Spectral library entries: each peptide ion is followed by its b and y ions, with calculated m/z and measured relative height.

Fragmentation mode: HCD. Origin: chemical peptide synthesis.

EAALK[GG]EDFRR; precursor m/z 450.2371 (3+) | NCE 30
175.119 (120)(y1)  201.087 (50)(b2)  239.648 (830)(y3^2)  272.124 (10)(b3)  297.161 (60)(y4^2)
361.683 (310)(y5^2)  478.288 (90)(y3)  482.752 (740)(y6^2)  539.294 (610)(y7^2)  574.812 (1000)(y8^2)
593.315 (20)(y4)  610.331 (280)(y9^2)  722.358 (10)(y5)

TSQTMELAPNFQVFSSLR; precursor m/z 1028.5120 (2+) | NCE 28
175.119 (20)(y1)  288.203 (20)(y2)  317.146 (40)(b3)  375.235 (30)(y3)  418.193 (80)(b4)
462.267 (50)(y4)  549.234 (40)(b5)  597.817 (10)(y10^2)  609.336 (90)(y5)  678.276 (60)(b6)
708.404 (40)(y6)  791.360 (80)(b7)  836.462 (40)(y7)  862.398 (100)(b8)  983.531 (20)(y8)
1097.574 (20)(y9)  1194.627 (1000)(y10)  1265.664 (360)(y11)  1378.748 (120)(y12)  1507.790 (70)(y13)
1638.831 (20)(y14)

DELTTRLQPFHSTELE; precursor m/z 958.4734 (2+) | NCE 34
148.060 (90)(y1)  245.077 (310)(b2)  261.145 (130)(y2)  358.161 (70)(b3)  459.209 (40)(b4)
479.254 (90)(b8^2)  527.780 (100)(b9^2)  578.267 (10)(y5)  601.314 (30)(b10^2)  669.844 (380)(b11^2)
713.360 (270)(b12^2)  715.326 (180)(y6)  716.357 (180)(b6)  763.884 (110)(b13^2)  779.897 (20)(y13^2)
828.405 (360)(b14^2)  829.441 (130)(b7)  836.439 (30)(y14^2)  862.394 (20)(y7)  884.947 (90)(b15^2)
900.960 (20)(y15^2)  957.500 (1000)(b8)  959.447 (140)(y8)  1054.553 (50)(b9)  1201.621 (620)(b10)
1338.680 (140)(b11)

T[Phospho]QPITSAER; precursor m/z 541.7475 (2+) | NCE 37
175.119 (130)(y1)  304.162 (20)(y2)  375.199 (30)(y3)  387.211 (130)(y7^2)  462.231 (110)(y4)
563.278 (430)(y5)  676.362 (390)(y6)  773.415 (1000)(y7)  901.474 (30)(y8)

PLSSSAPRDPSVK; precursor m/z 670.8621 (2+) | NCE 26
147.113 (60)(y1)  211.144 (70)(b2)  246.181 (30)(y2)  298.176 (40)(b3)  333.213 (10)(y3)
385.208 (10)(b4)  430.266 (930)(y4)  543.277 (20)(b6)  548.275 (20)(b11^2)  565.794 (90)(y11^2)
597.809 (40)(b12^2)  622.336 (50)(y12^2)  798.447 (100)(y7)  869.484 (30)(y8)  911.458 (1000)(b9)
956.516 (30)(y9)  1043.548 (50)(y10)  1095.543 (30)(b11)  1130.580 (160)(y11)  1194.611 (70)(b12)
1243.664 (20)(y12)

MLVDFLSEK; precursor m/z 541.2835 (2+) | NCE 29
147.113 (30)(y1)  245.132 (420)(b2)  276.155 (30)(y2)  344.200 (30)(b3)  363.187 (100)(y3)
459.227 (20)(b4)  476.271 (50)(y4)  623.340 (160)(y5)  738.367 (390)(y6)  837.435 (1000)(y7)
950.519 (260)(y8)

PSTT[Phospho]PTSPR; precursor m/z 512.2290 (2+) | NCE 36
175.119 (50)(y1)  185.092 (280)(b2)  272.172 (90)(y2)  279.156 (80)(y5^2)  359.204 (70)(y3)
460.251 (90)(y4)  557.304 (1000)(y5)  926.398 (60)(y8)

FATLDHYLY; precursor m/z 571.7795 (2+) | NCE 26
182.081 (740)(y1)  219.113 (540)(b2)  295.165 (190)(y2)  320.160 (140)(b3)  424.701 (50)(b7^2)
462.727 (70)(y7^2)  481.243 (90)(b8^2)  595.287 (60)(y4)  710.314 (220)(y5)  823.398 (200)(y6)
848.394 (240)(b7)  924.446 (1000)(y7)  961.478 (480)(b8)  995.483 (270)(y8)

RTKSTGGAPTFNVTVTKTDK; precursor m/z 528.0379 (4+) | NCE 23
396.727 (333)(y7^2)  479.259 (333)(b10^2)  552.793 (333)(b11^2)  592.330 (167)(y5)  609.815 (1000)(b12^2)
659.349 (167)(b13^2)  675.867 (167)(y12^2)  691.398 (333)(y6)  792.446 (500)(y7)

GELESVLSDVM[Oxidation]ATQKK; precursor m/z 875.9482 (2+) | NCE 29
147.113 (130)(y1)  187.071 (220)(b2)  275.208 (50)(y2)  300.155 (340)(b3)  403.266 (40)(y3)
429.198 (200)(b4)  504.314 (150)(y4)  516.230 (150)(b5)  568.803 (40)(y10^2)  615.298 (220)(b6)
661.853 (240)(y12^2)  722.387 (70)(y6)  726.374 (160)(y13^2)  728.383 (130)(b7)  782.916 (280)(y14^2)
821.455 (270)(y7)  936.482 (270)(y8)  1023.514 (1000)(y9)  1136.598 (930)(y10)  1235.666 (260)(y11)
1322.698 (370)(y12)  1451.741 (110)(y13)

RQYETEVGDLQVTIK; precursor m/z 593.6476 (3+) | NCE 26
147.113 (62)(y1)  260.197 (75)(y2)  339.664 (38)(b5^2)  351.231 (50)(y6^2)  361.245 (88)(y3)
404.185 (75)(b6^2)  448.230 (50)(b3)  460.313 (112)(y4)  482.230 (12)(b8^2)  486.790 (88)(y9^2)
577.273 (150)(b4)  588.372 (175)(y5)  660.315 (137)(b11^2)  678.321 (162)(b5)  701.456 (137)(y6)
807.363 (1000)(b6)  816.483 (200)(y7)  873.504 (925)(y8)  906.432 (112)(b7)  963.453 (12)(b8)
972.572 (150)(y9)  1078.480 (100)(b9)

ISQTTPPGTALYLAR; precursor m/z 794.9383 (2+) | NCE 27
201.123 (10)(b2)  329.182 (30)(b3)  359.240 (10)(y3)  430.230 (40)(b4)  481.277 (10)(y9^2)
522.303 (10)(y4)  529.803 (430)(y10^2)  531.277 (60)(b5)  580.327 (10)(y11^2)  706.425 (10)(y6)
864.494 (10)(y8)  961.547 (80)(y9)  1058.599 (1000)(y10)  1159.647 (90)(y11)  1260.695 (70)(y12)

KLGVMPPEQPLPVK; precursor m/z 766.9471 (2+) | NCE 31
147.113 (170)(y1)  242.186 (60)(b2)  246.181 (10)(y2)  343.234 (410)(y3)  398.276 (100)(b4)
490.765 (20)(b9^2)  502.792 (60)(y9^2)  529.317 (300)(b5)  539.292 (40)(b10^2)  553.371 (100)(y5)
595.834 (20)(b11^2)  626.369 (40)(b6)  852.465 (50)(b8)  907.525 (80)(y8)  980.523 (130)(b9)
1004.578 (1000)(y9)  1077.576 (20)(b10)  1135.618 (270)(y10)  1190.660 (190)(b11)  1234.686 (20)(y11)
1291.708 (190)(y12)  1404.792 (60)(y13)